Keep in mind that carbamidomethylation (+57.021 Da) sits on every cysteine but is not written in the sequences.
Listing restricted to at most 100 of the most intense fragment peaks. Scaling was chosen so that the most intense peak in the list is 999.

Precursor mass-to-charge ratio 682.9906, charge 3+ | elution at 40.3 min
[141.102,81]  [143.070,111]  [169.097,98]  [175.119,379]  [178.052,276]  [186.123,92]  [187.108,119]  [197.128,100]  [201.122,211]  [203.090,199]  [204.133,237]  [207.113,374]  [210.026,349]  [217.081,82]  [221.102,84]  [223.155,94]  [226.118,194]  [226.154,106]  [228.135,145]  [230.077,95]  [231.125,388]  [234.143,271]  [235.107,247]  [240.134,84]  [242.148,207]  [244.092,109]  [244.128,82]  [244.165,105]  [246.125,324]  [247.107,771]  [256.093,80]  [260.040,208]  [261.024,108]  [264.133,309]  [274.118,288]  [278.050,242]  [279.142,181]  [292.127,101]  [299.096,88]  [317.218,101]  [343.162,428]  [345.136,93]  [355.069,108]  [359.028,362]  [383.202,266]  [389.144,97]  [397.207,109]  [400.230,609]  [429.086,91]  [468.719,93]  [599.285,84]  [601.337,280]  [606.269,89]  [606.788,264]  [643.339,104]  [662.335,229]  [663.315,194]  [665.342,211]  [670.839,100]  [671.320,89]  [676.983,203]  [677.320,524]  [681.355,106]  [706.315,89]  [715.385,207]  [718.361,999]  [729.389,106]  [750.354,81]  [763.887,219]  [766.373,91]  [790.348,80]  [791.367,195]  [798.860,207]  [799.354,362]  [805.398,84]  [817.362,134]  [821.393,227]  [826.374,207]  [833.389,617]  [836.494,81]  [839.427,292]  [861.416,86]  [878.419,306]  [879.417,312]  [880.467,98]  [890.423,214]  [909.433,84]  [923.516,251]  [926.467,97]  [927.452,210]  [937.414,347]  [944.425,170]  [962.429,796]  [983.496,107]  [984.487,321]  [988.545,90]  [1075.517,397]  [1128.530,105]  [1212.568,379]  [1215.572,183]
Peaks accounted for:
175.119 → y1+
226.118 → internal-PGA
264.133 → a2+
274.118 → b2-H2O+
292.127 → b2+
383.202 → y4-NH3+
389.144 → b3-NH3+
400.230 → y4+
599.285 → b10-NH3++
606.788 → y11++
670.839 → y12++
676.983 → precursor-H2O+++
677.320 → precursor-NH3+++
718.361 → y7+
763.887 → y14++
821.393 → y15++
833.389 → y8+
878.419 → y16++
944.425 → y9-H2O+
962.429 → y9+
1075.517 → y10+
1212.568 → y11+
Best match: QYNDSVKHIEDGFNPGAR
Estimated confidence: 0.99
Other candidates: none
Precursor mass error: -2.7 ppm
Cleavages seen: 11 of 17
Measured neutral mass: 2045.950 Da

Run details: Digestion of the proteins employed trypsin. Precursors were fragmented using HCD; instrument: Q Exactive HF.